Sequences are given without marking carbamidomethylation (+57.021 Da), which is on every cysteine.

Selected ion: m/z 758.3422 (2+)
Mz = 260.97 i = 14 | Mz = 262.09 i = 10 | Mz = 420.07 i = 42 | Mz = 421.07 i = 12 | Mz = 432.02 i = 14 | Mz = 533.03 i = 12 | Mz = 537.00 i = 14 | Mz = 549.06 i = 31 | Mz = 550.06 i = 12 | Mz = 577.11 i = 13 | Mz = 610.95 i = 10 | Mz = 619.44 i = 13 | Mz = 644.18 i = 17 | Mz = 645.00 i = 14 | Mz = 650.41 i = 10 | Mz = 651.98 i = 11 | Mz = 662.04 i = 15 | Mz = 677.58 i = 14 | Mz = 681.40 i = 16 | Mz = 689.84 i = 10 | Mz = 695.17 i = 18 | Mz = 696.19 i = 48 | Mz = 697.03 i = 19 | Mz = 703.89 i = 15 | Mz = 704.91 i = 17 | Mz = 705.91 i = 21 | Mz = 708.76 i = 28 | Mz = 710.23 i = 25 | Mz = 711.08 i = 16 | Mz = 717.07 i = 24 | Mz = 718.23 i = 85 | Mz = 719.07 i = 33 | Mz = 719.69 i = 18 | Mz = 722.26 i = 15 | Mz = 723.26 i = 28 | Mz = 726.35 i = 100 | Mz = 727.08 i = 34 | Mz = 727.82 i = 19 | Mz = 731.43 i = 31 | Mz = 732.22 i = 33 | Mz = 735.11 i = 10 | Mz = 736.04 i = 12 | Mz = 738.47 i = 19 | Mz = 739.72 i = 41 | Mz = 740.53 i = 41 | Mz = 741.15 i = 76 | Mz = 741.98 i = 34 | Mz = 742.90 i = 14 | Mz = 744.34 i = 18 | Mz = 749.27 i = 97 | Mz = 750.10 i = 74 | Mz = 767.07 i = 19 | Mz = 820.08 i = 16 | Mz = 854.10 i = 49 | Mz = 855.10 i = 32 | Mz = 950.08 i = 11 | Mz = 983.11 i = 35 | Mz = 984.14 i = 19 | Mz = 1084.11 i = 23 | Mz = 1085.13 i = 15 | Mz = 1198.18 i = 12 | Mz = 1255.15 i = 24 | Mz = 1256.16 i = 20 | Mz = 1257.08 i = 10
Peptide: M[Oxidation]LGNTESAFESASR
Assignment confidence: very high
Could also be: none
Modified residues: oxidation on M1
Molecular formula: C61H98N18O25S
Theoretical neutral mass: 1514.6671 Da
Mass error: +1.8 ppm
Intensity explained: 37%
Backbone bonds with an ion: 9 of 13
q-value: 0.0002
Measured neutral mass: 1514.670 Da
Fragment matches: 420.07 y4, 549.06 y5, 696.19 y6, 767.07 y7, 854.10 y8, 983.11 y9, 1084.11 y10, 1198.18 y11, 1255.15 y12, 260.97 b2, 432.02 b4, 533.03 b5, 662.04 b6, 820.08 b8, 644.18 b6-H2O, 950.08 b9-NH3, 749.27 prec-H2O++, 421.07 y4 13C, 550.06 y5 13C, 697.03 y6 13C, 855.10 y8 13C, 984.14 y9 13C, 1085.13 y10 13C, 1256.16 y12 13C

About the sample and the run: Untargeted LC-MS runs of samples labelled Opuntia (prickly pear cactus), in two groups coded E and EndoR that were acquired on different occasions. Peptides were produced with trypsin as the protease. Acquired with CID fragmentation. Fragment tolerance: 0.5 m/z.